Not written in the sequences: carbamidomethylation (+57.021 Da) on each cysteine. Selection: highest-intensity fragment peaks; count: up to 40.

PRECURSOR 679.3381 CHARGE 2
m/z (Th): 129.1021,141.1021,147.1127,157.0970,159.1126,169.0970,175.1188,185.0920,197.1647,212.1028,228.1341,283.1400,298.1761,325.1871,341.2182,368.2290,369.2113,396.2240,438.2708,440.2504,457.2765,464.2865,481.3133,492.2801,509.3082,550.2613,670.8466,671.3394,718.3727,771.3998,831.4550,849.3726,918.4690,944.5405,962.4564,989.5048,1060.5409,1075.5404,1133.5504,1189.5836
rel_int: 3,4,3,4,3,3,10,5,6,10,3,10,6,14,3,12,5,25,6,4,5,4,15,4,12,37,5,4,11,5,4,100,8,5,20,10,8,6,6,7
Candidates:
#1 APNLLPSDPYDR: 99%
Precursor error: -4.2 ppm
Explained intensity: 76%
Backbone bonds with an ion: 6 of 11
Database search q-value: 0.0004
Neutral mass: 1356.662 Da
Order not fixed by the main ion series: A1-P2, P6-D8, P9-D11
Ions assigned:
175.1188	y1
550.2613	y4
849.3726	y7
962.4564	y8
1075.5404	y9
1189.5836	y10
169.0970	b2
283.1400	b3
396.2240	b4
509.3082	b5
492.2801	b5-NH3
141.1021	a2
368.2290	a4
481.3133	a5
157.0970	PS-CO internal
185.0920	PS internal
212.1028	PN internal
228.1341	NL internal
298.1761	LPS internal
325.1871	PNL internal
341.2182	NLL internal
438.2708	PNLL internal

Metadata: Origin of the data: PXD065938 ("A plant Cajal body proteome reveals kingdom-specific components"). The analysed material came from Nicotiana benthamiana. Conditions of this sample: material: leaf nuclear fractions and isolated Cajal bodies; extract: fluorescence-activated sorted nuclei and particles, crosslink reversed; method: label-free, Orbitrap Exploris 480, top20 HCD; pooled peak list. Protein digestion was performed with trypsin. The software merged each recognised isotope cluster into one peak at charge 1.